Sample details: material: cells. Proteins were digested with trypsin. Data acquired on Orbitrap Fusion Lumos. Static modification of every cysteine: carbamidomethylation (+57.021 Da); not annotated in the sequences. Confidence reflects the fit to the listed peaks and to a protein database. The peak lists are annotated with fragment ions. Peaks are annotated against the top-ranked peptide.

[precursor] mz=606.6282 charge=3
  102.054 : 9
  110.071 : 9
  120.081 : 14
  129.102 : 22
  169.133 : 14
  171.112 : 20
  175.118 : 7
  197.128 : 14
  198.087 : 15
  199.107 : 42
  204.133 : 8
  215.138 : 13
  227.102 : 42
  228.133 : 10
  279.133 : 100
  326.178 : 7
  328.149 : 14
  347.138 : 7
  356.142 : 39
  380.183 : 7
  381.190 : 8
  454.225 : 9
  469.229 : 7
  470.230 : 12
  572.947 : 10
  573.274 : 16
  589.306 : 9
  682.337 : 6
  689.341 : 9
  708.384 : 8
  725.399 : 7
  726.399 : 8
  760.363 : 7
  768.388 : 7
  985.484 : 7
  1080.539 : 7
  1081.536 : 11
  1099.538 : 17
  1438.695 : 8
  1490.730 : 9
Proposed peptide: unidentified